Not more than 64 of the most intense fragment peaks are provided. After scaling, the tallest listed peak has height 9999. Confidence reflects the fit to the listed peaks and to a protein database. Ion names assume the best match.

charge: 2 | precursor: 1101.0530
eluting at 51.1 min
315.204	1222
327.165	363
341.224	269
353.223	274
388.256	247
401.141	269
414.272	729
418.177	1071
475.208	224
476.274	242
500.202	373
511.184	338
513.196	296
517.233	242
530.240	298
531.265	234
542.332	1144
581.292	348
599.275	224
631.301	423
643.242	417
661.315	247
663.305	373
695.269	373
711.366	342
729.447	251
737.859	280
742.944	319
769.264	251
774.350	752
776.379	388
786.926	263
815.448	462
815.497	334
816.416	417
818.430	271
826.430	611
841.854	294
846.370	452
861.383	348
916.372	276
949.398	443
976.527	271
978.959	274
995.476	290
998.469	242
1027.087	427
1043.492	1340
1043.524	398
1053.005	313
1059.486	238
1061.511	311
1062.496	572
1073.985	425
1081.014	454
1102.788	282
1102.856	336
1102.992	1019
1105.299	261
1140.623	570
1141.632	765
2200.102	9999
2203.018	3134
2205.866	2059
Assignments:
mz,ion
315.204,y3
414.272,y4
542.332,y5
1140.623,y11
418.177,b4
531.265,b5
774.350,b7
861.383,b8
1061.511,b10
1043.492,b10-H2O
1141.632,y11 13C
First choice: LGC(cam)SLDQSSIPDISSVQVPAK, 90%
Formula: C93H157N25O34S
Theoretical neutral mass: 2200.1045 Da
Matched intensity: 21%
Backbone bonds with an ion: 8 of 20
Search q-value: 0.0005
Measured neutral mass: 2200.091 Da

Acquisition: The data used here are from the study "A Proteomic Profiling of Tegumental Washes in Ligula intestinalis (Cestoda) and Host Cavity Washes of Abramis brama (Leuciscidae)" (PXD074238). Conditions of this sample: extract: PBS wash with protease inhibitors. Protease for the digest: trypsin. The data come from timsTOF Pro.